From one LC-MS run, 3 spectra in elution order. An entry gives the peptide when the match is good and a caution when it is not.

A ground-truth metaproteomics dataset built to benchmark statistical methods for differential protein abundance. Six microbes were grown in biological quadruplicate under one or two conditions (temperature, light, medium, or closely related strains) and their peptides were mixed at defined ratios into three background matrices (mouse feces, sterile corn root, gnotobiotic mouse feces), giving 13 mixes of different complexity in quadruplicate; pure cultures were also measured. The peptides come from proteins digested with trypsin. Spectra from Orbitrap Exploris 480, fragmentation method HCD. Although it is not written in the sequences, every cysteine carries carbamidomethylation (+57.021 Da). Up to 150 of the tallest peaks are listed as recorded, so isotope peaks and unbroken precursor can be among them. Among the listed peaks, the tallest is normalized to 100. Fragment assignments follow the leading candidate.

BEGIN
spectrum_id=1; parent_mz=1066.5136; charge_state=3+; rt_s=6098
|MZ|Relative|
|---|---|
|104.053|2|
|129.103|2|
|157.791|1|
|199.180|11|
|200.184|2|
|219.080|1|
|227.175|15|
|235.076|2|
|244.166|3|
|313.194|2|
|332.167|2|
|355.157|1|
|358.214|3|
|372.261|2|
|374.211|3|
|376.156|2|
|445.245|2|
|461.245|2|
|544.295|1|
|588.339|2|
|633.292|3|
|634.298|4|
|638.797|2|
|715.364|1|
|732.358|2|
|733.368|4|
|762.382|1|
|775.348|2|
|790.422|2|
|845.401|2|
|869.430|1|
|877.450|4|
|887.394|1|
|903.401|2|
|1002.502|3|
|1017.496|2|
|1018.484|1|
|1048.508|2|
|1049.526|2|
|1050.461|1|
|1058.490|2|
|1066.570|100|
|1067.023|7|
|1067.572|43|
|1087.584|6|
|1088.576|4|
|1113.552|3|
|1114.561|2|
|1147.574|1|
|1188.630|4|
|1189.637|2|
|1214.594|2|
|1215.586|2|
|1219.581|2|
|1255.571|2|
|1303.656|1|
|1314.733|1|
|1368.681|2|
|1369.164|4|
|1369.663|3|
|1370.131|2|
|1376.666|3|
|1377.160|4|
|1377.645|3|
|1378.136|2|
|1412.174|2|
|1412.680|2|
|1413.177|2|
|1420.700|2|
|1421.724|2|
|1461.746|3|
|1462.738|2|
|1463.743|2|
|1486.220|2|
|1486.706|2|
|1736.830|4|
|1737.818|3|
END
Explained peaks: imm(M) = 104.053; y1-H2O = 129.103; a2 = 199.180; a2 isotope = 200.184; internal SM = 219.080; b2 = 227.175; internal M(+15.99)S = 235.076; y2 = 244.166; y3 = 372.261; b3 = 374.211; b4 = 461.245; y10^2 = 544.295; y5 = 588.339; y7 = 790.422; y8 = 877.450; y10 = 1087.584; y11 = 1188.630; y11 isotope = 1189.637; y12 = 1303.656; y28^2 = 1412.174; y28^2 isotope = 1412.680; y28^2 2nd isotope = 1413.177; y14 = 1461.746; y14 isotope = 1462.738; y14 2nd isotope = 1463.743; y17 = 1736.830
Leading candidate: ILM(+15.99)SPMATTGQEAIGSMGTDTPISAMSEKPK as its M+1 isotope [moderate, 70%] / ILMSPM(+15.99)ATTGQEAIGSMGTDTPISAMSEKPK as its M+1 isotope [very weak, 15%]

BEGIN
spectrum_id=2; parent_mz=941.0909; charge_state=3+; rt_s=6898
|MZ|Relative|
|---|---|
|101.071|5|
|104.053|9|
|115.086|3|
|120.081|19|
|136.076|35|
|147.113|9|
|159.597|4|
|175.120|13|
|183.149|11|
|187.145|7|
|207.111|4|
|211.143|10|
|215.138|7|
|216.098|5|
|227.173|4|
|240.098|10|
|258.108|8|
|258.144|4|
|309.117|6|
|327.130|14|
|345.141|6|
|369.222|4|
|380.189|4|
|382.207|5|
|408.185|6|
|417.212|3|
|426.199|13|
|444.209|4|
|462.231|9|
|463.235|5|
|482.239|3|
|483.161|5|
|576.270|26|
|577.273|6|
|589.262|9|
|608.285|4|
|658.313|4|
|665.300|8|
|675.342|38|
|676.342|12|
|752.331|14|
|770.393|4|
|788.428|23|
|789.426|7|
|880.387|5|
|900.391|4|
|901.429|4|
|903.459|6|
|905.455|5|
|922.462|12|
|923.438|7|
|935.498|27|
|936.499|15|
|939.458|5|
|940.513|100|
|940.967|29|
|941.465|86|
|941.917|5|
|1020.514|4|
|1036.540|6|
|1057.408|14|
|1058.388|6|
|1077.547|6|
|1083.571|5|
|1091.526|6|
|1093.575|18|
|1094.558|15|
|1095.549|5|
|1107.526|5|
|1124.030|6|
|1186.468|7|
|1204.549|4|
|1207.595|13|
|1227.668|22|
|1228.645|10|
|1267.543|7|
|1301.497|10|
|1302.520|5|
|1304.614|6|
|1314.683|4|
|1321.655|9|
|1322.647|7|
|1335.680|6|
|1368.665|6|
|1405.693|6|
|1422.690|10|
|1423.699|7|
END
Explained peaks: imm(Q) = 101.071; imm(M) = 104.053; imm(F) = 120.081; imm(Y) = 136.076; y1 = 175.120; internal PL-CO = 183.149; internal PL = 211.143; internal QS = 216.098; b2-H2O = 240.098; b2 = 258.108; b3-H2O = 327.130; b3 = 345.141; b4-H2O = 426.199; b4 = 444.209; y4 = 462.231; y4 isotope = 463.235; y5 = 576.270; y5 isotope = 577.273; b5-H2O = 589.262; y6-NH3 = 658.313; y6 = 675.342; y6 isotope = 676.342; y7 = 788.428; y7 isotope = 789.426; y8 = 935.498; y8 isotope = 936.499; y9 = 1036.540; b9 = 1057.408; y10 = 1093.575; y11 = 1207.595; b11 = 1267.543; y12-NH3 = 1304.614; y12 = 1321.655; y12 isotope = 1322.647; y13-NH3 = 1405.693; y13 = 1422.690; y13 isotope = 1423.699
Leading candidate: EQSVYMGDM(+15.99)PLMTNNGTFIVNGTER as its M+1 isotope [weak, 60%] / EQSVYM(+15.99)GDMPLMTNNGTFIVNGTER as its M+1 isotope [very weak, 35%]

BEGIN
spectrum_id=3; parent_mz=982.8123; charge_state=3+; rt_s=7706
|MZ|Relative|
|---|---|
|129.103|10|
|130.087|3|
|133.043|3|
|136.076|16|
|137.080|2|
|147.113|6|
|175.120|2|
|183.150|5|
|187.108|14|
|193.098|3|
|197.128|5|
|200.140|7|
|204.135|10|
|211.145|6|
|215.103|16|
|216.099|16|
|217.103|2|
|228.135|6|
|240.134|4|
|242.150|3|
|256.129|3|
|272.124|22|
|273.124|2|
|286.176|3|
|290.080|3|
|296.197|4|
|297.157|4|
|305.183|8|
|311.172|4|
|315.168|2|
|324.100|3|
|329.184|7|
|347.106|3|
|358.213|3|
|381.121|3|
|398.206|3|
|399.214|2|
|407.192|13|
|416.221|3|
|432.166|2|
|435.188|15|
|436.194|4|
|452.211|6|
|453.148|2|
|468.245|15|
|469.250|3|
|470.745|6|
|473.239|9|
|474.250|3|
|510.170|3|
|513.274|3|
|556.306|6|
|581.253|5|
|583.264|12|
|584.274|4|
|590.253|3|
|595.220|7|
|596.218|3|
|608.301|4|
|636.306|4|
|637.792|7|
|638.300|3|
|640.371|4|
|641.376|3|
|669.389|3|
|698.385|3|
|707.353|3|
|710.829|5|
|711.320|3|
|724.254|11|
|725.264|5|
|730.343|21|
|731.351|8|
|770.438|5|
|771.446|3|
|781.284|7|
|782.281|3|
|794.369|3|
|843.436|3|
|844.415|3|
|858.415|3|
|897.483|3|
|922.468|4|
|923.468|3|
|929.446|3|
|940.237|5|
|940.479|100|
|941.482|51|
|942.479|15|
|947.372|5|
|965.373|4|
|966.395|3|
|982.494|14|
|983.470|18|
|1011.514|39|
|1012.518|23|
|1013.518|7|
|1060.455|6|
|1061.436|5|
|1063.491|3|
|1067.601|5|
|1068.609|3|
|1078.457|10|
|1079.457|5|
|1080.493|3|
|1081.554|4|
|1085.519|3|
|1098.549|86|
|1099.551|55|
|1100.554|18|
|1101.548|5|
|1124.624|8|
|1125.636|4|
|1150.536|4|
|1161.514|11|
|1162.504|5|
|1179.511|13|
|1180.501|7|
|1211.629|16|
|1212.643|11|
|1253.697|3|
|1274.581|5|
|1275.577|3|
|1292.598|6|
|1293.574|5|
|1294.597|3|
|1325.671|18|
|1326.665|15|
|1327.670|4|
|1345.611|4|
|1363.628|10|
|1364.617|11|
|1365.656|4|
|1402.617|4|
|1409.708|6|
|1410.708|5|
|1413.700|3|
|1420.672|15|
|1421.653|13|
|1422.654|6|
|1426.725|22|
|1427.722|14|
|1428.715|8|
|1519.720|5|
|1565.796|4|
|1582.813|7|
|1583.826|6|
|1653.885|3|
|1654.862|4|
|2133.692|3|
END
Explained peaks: y1-H2O = 129.103; y1-NH3 = 130.087; imm(C(cam)) = 133.043; imm(Y) = 136.076; imm(Y) isotope = 137.080; y1 = 147.113; internal PI-CO = 183.150; a2 = 187.108; internal NL-CO = 200.140; y2 = 204.135; internal PI = 211.145; b2 = 215.103; internal TN = 216.099; internal TN isotope = 217.103; internal NL = 228.135; internal LAG = 242.150; internal SAP = 256.129; b3 = 272.124; b3 isotope = 273.124; internal TLA = 286.176; internal CE = 290.080; internal VTN-H2O = 297.157; y3 = 305.183; internal TNL-H2O = 311.172; internal VTN = 315.168; internal YC = 324.100; internal TNL = 329.184; internal PIF = 358.213; internal GYC = 381.121; a4 = 407.192; b4 = 435.188; b4 isotope = 436.194; internal YCE = 453.148; y4 = 468.245; y4 isotope = 469.250; y8^2 = 470.745; internal PIFD = 473.239; internal GYCE = 510.170; y5 = 583.264; b5 = 595.220; b5 isotope = 596.218; internal PIFDY = 636.306; b6 = 724.254; b6 isotope = 725.264; y6 = 730.343; y6 isotope = 731.351; b7 = 781.284; b7 isotope = 782.281; y7 = 843.436; y8-H2O = 922.468; y8-H2O isotope = 923.468; y8 = 940.479; y8 isotope = 941.482; y8 2nd isotope = 942.479; b9-H2O = 947.372; b9 = 965.373; y9 = 1011.514; y9 isotope = 1012.518; y9 2nd isotope = 1013.518; b10-H2O = 1060.455; b10 = 1078.457; b10 isotope = 1079.457; y10 = 1098.549; y10 isotope = 1099.551; y10 2nd isotope = 1100.554; y10 3rd isotope = 1101.548; b11 = 1179.511; y11 = 1211.629; b12-H2O = 1274.581; b12-H2O isotope = 1275.577; b12 = 1292.598; y12 = 1325.671; y12 isotope = 1326.665; y12 2nd isotope = 1327.670; b13-H2O = 1345.611; b13 = 1363.628; b14-H2O = 1402.617; y13-NH3 = 1409.708; y13-NH3 isotope = 1410.708; y13 = 1426.725; y13 isotope = 1427.722; y13 2nd isotope = 1428.715; b15 = 1519.720; y15-NH3 = 1565.796; y15 = 1582.813; y15 isotope = 1583.826
Leading candidate: DVGYCEGPSLTLAGVTNLSAPIFDYTGK as its M+1 isotope [very strong, 99%]
Chemical formula: C131H201N31O44S
Bond coverage: 24 of 27